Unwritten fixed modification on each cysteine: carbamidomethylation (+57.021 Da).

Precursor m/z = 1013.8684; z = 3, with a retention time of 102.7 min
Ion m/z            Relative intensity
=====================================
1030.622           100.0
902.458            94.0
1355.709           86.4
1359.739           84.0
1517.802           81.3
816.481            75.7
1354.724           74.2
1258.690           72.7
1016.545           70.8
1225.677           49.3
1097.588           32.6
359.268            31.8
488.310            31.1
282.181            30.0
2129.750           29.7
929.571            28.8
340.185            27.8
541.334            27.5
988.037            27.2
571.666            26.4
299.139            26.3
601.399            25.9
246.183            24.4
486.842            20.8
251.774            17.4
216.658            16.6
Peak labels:
- y(2) +VK, 246.183
- y(3) +L, 359.268
- y(4) +E, 488.310
- y(5) +L, 601.399
- y(7) +NT, 816.481
- y(8) +L, 929.571
- y(9) +T, 1030.622
- y(11) +NN, 1258.690
- y(12) +T, 1359.739
- b(8), 902.458
- b(11) +LPL, 1225.677
- b(12) +E, 1354.724
- b(13) +Y, 1517.802
- b(3)-18, 282.181
- int. PLE, 340.185
Peptide: ISVEESTRLPLEYYTNNTLNTLELVK 60%; ISVEESTRLPLEYYTNNTINTLELVK 35%
Mass alone cannot separate the I and L versions.
Measured neutral mass: 3038.583 Da

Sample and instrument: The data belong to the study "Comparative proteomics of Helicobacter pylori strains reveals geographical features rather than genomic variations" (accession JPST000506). Experimental condition: organism: Helicobacter pylori. Peptides were generated by digestion with trypsin.